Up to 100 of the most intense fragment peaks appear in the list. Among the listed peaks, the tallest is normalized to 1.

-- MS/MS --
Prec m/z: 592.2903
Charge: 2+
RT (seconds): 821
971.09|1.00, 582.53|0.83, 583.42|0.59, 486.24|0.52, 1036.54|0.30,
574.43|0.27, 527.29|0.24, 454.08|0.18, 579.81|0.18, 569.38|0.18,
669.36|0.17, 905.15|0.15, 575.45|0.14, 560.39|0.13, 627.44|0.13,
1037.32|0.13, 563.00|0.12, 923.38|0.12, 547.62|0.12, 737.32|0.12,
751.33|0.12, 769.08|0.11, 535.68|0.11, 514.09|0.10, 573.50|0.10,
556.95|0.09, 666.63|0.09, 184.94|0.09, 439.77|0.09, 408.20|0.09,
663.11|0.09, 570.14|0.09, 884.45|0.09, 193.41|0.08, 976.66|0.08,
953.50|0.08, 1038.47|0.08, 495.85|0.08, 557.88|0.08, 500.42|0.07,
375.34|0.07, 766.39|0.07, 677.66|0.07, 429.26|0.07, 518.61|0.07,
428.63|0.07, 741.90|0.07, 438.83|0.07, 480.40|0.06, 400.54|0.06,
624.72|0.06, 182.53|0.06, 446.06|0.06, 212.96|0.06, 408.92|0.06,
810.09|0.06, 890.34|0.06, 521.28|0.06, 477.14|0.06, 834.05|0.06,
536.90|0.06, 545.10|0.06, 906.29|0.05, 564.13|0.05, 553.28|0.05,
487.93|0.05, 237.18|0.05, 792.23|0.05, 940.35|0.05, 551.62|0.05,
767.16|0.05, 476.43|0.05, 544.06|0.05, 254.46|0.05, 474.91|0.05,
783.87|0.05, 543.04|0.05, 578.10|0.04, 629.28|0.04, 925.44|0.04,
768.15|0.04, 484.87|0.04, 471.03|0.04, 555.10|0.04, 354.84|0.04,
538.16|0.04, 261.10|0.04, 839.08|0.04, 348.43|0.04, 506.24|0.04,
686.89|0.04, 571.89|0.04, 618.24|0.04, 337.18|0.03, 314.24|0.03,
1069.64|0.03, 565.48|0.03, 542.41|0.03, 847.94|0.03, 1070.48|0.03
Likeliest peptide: LVSM(ox)TDM(ox)LNK (prob. 99%)
Modifications: oxidation on M4 and oxidation on M7
Molecular formula: C48H86N12O18S2
Calculated monoisotopic mass: 1182.5624 Da
Explained intensity: 23%
Bonds covered: 6 of 9
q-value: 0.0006
Stretches of unproven order: T5-D6, M7-L8, N9-K10
Identified fragments: y2 261.10 | y4 521.28 | y6 737.32 | y7 884.45 | y8 971.09 | y8++ 486.24 | y9++ 535.68 | b2 212.96 | b6 663.11 | b8 923.38 | y5-H2O 618.24 | b4-H2O 429.26 | b7-H2O 792.23 | a2 184.94

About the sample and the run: The sample material stems from Trichococcus patagoniensis. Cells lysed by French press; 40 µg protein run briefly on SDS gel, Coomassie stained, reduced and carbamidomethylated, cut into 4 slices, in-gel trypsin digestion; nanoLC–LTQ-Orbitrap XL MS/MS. The proteins were cleaved with trypsin. Fragmentation used: CID. Fragment masses are of low resolution, good to about 0.5 m/z.